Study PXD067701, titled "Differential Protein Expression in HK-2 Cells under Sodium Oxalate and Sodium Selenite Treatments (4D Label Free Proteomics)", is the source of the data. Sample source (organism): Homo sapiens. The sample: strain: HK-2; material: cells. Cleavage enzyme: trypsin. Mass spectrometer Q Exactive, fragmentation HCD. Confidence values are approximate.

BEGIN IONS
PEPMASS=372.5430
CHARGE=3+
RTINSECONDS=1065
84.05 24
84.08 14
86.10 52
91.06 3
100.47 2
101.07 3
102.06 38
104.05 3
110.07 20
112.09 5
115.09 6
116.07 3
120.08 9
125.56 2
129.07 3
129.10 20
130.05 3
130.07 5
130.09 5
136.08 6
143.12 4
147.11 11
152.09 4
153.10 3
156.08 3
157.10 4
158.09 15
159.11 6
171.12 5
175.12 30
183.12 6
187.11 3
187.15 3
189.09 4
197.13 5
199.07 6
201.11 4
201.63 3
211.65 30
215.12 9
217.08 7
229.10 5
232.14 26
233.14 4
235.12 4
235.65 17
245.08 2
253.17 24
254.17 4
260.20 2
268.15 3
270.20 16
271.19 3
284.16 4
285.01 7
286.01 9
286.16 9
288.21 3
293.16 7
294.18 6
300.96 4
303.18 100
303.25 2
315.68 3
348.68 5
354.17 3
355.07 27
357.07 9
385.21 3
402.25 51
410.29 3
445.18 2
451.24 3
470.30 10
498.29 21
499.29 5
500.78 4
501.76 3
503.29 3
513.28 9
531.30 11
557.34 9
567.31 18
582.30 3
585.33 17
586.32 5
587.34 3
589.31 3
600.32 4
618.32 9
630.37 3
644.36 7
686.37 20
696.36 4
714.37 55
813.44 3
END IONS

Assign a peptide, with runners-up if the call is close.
{"ERLWEVQR": "highly likely, 95%"}

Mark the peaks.
y2 at 303.18, b5 at 714.37, L/I immonium at 86.10, y3 at 402.25, a1 at 102.06, y1 at 175.12, E-H2O immonium at 84.05, a5 at 686.37, b4-H2O at 567.31, int. RL at 270.20, y1-NH3 at 158.09, y4 at 531.30, b2 at 286.16, y4-H2O at 513.28, b4^2+ at 293.16, R-NH3 immonium at 112.09, b5-H2O^2+ at 348.68, y2^2+ at 152.09, b5-H2O at 696.36, b4-H2O^2+ at 284.16, Q immonium at 101.07, y3^2+ at 201.63, b6 at 813.44

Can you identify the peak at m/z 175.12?
Identity of m/z 175.12: y1 - the last residue (R), charge 1+.

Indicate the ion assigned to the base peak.
At m/z 303.18 the ion is y2, which denotes the last 2 residues (QR), charge 1+.

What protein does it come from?
RalA-binding protein 1 (RALBP1, Q15311), residues 427 to 434.

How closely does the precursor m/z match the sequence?
Using the theoretical m/z of 372.5367, one obtains an error of +16.8 ppm.